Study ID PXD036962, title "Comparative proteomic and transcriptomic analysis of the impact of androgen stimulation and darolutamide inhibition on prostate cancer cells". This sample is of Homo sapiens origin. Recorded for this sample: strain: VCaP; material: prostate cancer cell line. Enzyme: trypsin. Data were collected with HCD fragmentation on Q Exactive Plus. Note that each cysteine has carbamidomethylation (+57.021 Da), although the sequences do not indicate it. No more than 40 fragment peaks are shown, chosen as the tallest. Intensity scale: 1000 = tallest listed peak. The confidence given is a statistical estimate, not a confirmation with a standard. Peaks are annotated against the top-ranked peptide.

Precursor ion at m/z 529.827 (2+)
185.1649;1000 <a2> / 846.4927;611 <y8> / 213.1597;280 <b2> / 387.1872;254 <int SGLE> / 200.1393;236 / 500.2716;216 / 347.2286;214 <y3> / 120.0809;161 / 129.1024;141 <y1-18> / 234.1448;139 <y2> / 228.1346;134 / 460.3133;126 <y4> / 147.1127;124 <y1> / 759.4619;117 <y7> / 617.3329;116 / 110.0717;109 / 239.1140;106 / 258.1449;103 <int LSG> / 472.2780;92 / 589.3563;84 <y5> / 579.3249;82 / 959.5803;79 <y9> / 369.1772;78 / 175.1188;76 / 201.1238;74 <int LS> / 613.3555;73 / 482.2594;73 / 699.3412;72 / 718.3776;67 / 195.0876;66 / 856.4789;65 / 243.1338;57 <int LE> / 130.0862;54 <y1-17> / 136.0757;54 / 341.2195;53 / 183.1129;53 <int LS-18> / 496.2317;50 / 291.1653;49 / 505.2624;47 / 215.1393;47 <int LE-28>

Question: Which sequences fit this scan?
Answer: VLSGLEILSK, very strong